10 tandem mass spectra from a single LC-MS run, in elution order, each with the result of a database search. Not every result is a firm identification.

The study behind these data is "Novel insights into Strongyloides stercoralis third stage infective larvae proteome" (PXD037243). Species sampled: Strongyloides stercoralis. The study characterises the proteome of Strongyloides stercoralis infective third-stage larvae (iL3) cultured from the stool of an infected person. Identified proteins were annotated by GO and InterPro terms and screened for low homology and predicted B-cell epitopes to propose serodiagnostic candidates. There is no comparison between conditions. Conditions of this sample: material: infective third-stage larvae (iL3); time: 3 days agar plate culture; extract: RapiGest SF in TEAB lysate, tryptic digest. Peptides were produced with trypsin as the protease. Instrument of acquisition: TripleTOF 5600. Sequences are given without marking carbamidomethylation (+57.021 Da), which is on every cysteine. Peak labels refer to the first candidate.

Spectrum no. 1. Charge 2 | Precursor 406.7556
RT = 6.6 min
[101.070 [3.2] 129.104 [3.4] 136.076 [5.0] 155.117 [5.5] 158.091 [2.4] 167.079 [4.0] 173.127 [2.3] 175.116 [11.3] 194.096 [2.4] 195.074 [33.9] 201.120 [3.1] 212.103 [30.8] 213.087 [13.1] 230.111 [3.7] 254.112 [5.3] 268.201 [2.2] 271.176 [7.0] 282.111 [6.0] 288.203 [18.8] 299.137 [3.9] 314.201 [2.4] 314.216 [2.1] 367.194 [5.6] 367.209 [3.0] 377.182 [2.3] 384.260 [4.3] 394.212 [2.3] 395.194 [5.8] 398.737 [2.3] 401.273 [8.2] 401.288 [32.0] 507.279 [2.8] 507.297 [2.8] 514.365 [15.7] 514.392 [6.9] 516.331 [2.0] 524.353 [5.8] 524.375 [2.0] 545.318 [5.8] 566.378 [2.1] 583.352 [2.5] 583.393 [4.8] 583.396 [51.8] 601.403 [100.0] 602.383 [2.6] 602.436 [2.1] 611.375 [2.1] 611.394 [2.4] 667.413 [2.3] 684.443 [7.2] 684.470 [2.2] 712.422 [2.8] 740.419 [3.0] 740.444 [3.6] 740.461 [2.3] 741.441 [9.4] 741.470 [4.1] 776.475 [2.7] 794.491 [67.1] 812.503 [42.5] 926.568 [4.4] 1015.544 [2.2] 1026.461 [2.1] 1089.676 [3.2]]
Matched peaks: no ion series assigned
Suggested sequence: unknown

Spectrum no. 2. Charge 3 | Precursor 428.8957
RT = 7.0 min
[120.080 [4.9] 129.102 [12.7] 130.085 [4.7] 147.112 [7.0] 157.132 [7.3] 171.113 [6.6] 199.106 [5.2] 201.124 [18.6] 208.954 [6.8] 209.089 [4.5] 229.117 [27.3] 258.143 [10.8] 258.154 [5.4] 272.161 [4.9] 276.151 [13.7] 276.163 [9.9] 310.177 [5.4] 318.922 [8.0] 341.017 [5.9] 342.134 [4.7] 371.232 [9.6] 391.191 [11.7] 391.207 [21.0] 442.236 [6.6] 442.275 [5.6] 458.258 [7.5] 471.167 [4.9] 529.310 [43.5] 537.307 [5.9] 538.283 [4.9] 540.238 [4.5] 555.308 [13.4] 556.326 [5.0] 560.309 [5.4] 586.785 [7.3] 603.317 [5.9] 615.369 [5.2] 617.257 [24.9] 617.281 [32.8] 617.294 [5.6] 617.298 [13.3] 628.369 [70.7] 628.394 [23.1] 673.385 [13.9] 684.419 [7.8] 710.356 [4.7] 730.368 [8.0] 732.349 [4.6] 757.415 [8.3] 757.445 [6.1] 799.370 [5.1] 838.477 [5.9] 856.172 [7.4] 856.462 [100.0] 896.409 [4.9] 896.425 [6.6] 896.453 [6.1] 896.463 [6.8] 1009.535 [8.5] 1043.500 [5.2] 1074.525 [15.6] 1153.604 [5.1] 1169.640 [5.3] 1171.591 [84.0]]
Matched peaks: {"147.112": "y1", "276.151": "y2", "617.281": "y5", "730.368": "y6", "1074.525": "y9", "1171.591": "y10", "555.308": "b5", "1009.535": "b9", "129.102": "y1-18", "130.085": "y1-17", "258.143": "y2-18", "537.307": "b5-18", "538.283": "b5-17", "458.258": "TDKL internal"}
Suggested sequence: IPTDKLPEDEK - likely

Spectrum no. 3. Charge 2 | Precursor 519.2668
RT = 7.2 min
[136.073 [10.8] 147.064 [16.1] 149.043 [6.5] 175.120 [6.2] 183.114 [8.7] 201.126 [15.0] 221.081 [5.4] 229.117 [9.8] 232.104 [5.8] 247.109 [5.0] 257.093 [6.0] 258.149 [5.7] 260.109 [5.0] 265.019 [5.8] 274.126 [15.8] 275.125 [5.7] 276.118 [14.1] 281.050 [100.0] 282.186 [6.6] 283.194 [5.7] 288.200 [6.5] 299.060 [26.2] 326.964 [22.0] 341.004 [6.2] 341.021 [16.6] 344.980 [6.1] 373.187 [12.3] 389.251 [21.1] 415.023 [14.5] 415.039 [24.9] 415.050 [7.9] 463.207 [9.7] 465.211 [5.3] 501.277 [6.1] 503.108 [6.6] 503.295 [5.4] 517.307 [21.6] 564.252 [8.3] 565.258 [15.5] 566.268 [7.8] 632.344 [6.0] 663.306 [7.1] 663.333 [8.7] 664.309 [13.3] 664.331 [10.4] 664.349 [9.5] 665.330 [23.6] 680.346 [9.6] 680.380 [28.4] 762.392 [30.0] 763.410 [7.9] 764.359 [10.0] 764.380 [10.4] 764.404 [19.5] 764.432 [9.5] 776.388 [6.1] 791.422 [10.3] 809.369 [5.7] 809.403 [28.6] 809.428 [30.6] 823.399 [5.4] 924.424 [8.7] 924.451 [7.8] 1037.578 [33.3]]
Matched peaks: {"175.120": "y1", "288.200": "y2", "389.251": "y3", "517.307": "y4", "680.380": "y5", "809.403": "y6", "229.117": "b2", "663.333": "y5-17", "201.126": "a2"}
Suggested sequence: EVEYQTIR - very likely
PTMs: none
Another precursor seems to contribute: ICVVTAGCR, charge 2, m/z 518.26; its peaks: b3 373.187, y4 463.207, y5 564.252, y7 762.392

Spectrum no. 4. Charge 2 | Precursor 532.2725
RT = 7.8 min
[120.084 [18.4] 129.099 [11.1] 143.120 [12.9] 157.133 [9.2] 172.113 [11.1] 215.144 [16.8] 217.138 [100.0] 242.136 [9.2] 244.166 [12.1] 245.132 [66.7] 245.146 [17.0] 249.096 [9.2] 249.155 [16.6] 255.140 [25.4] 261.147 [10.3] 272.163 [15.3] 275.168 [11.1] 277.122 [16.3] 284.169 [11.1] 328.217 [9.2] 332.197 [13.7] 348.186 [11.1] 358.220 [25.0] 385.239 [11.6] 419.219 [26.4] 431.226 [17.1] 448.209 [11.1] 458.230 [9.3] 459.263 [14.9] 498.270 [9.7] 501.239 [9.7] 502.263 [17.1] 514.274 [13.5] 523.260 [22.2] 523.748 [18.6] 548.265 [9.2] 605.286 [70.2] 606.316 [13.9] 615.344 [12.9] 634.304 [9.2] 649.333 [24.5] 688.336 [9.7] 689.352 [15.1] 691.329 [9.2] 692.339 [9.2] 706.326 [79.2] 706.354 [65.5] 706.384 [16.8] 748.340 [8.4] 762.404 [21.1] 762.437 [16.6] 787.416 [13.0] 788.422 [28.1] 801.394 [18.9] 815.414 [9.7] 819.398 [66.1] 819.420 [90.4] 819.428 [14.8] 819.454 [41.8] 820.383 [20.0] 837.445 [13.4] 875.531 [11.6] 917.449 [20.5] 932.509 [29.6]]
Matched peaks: {"459.263": "y4", "706.326": "y6", "819.420": "y7", "932.509": "y8", "245.132": "b2", "358.220": "b3", "605.286": "b5", "688.336": "y6-18", "801.394": "y7-18", "217.138": "a2", "523.260": "precursor-18^2"}
Suggested sequence: MIISCINGR - long shot

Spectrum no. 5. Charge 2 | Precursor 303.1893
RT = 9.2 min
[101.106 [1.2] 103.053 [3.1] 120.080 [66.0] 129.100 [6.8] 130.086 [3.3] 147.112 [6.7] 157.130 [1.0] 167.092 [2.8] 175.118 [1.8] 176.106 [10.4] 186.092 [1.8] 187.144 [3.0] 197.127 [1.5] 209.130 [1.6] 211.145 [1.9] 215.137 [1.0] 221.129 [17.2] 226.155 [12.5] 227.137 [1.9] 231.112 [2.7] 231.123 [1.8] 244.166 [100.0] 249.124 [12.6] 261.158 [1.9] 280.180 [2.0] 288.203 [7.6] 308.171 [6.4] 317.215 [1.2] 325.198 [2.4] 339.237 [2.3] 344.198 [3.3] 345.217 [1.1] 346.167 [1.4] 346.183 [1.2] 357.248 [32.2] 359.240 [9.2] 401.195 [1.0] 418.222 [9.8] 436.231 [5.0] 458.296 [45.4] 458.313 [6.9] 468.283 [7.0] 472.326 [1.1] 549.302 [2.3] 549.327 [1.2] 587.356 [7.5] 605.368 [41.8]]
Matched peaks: no ion series assigned
Suggested sequence: unassigned

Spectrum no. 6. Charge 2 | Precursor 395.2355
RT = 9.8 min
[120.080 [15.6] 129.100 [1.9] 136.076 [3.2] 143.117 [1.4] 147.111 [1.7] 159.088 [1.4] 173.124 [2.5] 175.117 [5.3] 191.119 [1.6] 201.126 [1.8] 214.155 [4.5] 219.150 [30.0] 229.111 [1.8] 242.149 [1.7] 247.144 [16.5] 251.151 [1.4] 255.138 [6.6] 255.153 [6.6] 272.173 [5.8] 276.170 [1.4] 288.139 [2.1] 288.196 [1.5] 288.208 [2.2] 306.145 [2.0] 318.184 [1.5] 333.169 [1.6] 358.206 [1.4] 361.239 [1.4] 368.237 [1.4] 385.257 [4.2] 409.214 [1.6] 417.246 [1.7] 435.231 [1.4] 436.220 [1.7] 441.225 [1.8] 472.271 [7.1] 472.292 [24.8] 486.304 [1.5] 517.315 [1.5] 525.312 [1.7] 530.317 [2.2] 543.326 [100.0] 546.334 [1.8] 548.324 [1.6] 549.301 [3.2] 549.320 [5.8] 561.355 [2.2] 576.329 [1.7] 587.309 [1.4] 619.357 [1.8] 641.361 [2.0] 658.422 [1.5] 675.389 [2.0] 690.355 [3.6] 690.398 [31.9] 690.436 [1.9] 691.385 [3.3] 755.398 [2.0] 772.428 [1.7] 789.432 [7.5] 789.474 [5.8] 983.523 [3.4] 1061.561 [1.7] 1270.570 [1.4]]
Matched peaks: {"175.117": "y1", "272.173": "y2", "385.257": "y3", "472.292": "y4", "543.326": "y5", "690.398": "y6", "247.144": "b2", "318.184": "b3", "525.312": "y5-18", "219.150": "a2", "201.126": "SL internal", "306.145": "FAS internal", "120.080": "imm. F"}
Suggested sequence: VFASLPR - very likely
PTMs: none; Protein's organism: Strongyloides stercoralis

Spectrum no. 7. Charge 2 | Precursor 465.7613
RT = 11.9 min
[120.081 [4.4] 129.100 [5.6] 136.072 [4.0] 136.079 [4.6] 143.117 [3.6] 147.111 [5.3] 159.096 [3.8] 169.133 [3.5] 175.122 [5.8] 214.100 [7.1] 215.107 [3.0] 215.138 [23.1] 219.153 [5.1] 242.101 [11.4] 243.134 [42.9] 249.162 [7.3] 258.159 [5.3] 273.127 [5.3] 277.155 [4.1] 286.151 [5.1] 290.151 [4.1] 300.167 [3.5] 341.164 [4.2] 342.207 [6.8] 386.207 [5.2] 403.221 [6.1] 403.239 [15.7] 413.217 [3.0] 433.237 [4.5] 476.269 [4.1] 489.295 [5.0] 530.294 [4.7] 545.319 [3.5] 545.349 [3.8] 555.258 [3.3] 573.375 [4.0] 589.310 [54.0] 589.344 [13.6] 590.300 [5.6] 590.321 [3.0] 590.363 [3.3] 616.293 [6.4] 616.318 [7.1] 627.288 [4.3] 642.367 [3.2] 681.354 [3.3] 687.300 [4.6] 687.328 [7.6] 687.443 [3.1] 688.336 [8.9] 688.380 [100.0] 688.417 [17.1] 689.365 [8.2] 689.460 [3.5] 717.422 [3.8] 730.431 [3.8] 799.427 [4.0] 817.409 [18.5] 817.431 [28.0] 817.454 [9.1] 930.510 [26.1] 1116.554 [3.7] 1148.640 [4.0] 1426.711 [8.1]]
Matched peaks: {"175.122": "y1", "290.151": "y2", "403.239": "y3", "589.310": "y4", "688.380": "y5", "817.431": "y6", "243.134": "b2", "342.207": "b3", "273.127": "y2-17", "386.207": "y3-17", "286.151": "y4-18^2", "799.427": "y6-18", "215.138": "a2", "930.510": "precursor", "159.096": "imm. W"}
Suggested sequence: IEVWLDR - very likely
PTMs: none

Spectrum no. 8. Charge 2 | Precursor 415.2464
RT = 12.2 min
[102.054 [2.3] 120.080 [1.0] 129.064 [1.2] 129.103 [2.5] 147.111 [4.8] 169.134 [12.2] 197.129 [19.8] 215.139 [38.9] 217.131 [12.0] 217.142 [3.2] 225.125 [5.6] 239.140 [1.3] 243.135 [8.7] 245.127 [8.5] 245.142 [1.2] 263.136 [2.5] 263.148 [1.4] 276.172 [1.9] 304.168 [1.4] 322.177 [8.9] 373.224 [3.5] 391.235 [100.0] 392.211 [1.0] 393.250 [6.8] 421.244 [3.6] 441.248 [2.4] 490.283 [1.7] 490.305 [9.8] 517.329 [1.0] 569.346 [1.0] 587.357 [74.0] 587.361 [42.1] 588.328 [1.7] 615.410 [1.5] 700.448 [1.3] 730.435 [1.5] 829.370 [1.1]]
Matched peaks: {"147.111": "y1", "391.235": "y3", "490.305": "y4", "587.357": "y5", "700.448": "y6", "243.135": "b2", "129.103": "y1-18", "276.172": "y2-18", "373.224": "y3-18", "225.125": "b2-18", "322.177": "b3-18", "421.244": "b4-18", "102.054": "a1", "215.139": "a2", "169.134": "PV-28 internal", "197.129": "PV internal", "245.127": "PF internal", "441.248": "PVPF internal", "120.080": "imm. F"}
Suggested sequence: ELPVPFK - very likely
PTMs: none

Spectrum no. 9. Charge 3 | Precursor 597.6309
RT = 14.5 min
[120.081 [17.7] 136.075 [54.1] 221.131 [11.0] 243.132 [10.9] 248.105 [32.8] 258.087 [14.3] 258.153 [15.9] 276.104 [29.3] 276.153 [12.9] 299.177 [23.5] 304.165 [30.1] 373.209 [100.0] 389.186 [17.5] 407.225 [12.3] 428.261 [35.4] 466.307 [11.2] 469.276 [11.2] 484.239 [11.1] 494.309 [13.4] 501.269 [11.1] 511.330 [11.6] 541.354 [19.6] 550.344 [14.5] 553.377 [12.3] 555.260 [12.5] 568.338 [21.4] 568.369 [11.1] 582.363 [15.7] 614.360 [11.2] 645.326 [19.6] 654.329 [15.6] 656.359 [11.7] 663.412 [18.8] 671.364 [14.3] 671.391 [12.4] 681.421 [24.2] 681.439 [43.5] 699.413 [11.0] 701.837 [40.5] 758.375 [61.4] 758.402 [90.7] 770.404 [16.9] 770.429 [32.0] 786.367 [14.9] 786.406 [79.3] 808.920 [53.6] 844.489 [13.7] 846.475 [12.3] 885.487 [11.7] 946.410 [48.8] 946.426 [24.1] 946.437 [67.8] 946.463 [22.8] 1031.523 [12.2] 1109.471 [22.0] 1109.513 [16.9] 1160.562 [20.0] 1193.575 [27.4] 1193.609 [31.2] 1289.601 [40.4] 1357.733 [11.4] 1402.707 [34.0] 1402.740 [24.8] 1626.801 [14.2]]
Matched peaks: no ion series assigned
Suggested sequence: unknown

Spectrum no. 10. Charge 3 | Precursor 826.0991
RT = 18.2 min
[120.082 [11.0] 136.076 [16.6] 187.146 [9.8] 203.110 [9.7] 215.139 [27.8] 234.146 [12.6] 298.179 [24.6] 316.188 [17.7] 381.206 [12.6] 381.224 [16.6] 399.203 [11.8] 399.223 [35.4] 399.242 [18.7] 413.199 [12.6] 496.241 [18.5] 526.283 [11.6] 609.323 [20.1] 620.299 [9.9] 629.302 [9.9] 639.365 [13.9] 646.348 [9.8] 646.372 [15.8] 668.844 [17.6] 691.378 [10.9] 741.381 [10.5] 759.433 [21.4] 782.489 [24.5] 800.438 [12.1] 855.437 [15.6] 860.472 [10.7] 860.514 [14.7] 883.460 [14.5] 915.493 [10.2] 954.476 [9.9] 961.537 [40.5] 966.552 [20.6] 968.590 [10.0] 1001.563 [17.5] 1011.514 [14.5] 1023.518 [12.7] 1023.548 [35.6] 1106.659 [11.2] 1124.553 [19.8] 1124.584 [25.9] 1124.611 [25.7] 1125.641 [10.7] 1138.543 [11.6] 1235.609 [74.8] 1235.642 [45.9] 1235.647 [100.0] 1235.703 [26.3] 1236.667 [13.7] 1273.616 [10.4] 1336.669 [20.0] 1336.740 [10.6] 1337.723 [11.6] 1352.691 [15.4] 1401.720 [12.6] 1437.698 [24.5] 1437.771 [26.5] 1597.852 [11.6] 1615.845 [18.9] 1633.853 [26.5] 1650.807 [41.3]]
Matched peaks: {"646.348": "y5", "759.433": "y6", "860.472": "y7", "961.537": "y8", "1124.584": "y9", "413.199": "b3", "526.283": "b4", "639.365": "b5", "954.476": "b8", "1011.514": "b9", "620.299": "b11^2", "1352.691": "b12", "399.242": "y3-17", "1023.518": "y18-18^2", "120.082": "imm. F", "136.076": "imm. Y"}
Suggested sequence: FHQIIDEAGNNLYTTLTELQR - very likely
PTMs: none